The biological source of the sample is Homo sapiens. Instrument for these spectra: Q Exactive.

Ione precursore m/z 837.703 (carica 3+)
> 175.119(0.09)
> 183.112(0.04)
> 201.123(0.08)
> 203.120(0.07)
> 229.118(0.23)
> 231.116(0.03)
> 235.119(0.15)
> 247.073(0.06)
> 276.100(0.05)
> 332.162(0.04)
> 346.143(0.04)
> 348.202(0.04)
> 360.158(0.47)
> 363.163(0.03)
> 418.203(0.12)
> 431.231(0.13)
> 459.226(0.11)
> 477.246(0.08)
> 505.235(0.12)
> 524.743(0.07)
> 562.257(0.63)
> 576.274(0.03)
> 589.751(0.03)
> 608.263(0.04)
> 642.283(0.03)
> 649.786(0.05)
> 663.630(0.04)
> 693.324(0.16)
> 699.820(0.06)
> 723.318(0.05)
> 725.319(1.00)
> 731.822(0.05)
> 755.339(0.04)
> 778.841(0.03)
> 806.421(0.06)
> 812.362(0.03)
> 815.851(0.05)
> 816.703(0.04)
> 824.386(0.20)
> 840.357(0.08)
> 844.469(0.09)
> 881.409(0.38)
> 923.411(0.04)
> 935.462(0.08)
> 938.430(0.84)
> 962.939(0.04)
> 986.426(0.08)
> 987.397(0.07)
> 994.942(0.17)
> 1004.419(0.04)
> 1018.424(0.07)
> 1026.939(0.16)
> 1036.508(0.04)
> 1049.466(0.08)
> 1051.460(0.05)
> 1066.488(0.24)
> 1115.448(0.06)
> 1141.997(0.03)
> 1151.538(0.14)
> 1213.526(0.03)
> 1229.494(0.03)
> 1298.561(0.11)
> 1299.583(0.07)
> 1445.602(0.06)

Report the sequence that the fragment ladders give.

The precursor at m/z 837.703 with charge 3+ has a neutral mass of 2510.087 Da.

y ions read from the C-terminal end; the starting point is water plus a proton (19.018):
y1 175.119: +156.101 = R
y? 418.203: +243.084 = a gap that could be D + Q, or E + N, or G + W
y? 505.235: +87.032 = S
y? 562.257: +57.022 = G
y? 725.319: +163.062 = Y
y? 824.386: +99.067 = V
y? 881.409: +57.023 = G
y? 938.430: +57.021 = G
y? 1066.488: +128.058 = Q
y? 1213.526: +147.038 = M(+15.99)
From the final y ion to the full peptide (MH+): 1297.57 = a gap (residues unknown)

From a start of one proton (1.007), the b ions read from the N-terminal end:
b2 229.118: +228.111 = a gap that could be D + L/I, or E + V, or M + P
b3 360.158: +131.040 = M
b4 459.226: +99.068 = V
b? 806.421: +347.195 = a gap (residues unknown)
b? 935.462: +129.041 = E
b? 1036.508: +101.046 = T
b? 1151.538: +115.030 = D
b? 1298.561: +147.023 = M(+15.99)
b? 1445.602: +147.041 = M(+15.99)

That gives {228.111}MV{347.195}ETDM(ox)M(ox)QGGVYGS{243.084}R; these steps do not settle the rest.

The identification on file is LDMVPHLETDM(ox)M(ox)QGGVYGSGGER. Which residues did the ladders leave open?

LD weighs 228.111, for the gap of 228.111.
PHL weighs 347.196, for the gap of 347.195.
GGE weighs 243.086, for the gap of 243.084.
Peptide mass: 2510.088 Da (calculated).

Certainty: very strong
Annotation: 175.119 = y1 | 418.203 = y4 | 505.235 = y5 | 562.257 = y6 | 725.319 = y7 | 363.163 = y7^2 | 824.386 = y8 | 881.409 = y9 | 938.430 = y10 | 1066.488 = y11 | 1213.526 = y12 | 1026.939 = y19^2 | 1141.997 = y21^2 | 229.118 = b2 | 360.158 = b3 | 459.226 = b4 | 806.421 = b7 | 935.462 = b8 | 1036.508 = b9 | 1151.538 = b10 | 576.274 = b10^2 | 1298.561 = b11 | 649.786 = b11^2 | 1445.602 = b12 | 815.851 = b14^2 | 1049.466 = y11-17 | 524.743 = y11-18^2 | 994.942 = y19-64^2 | 1018.424 = y19-17^2 | 201.123 = a2 | 332.162 = a3 | 431.231 = a4 | 203.120 = int(MV-28) | 231.116 = int(MV) | 235.119 = int(PH) | 247.073 = int(DM) | 276.100 = int(M(ox)Q) | 346.143 = int(DMV) | 348.202 = int(PHL) | 477.246 = int(PHLE) | 693.324 = int(PHLETD) | 1299.583 = b11 iso1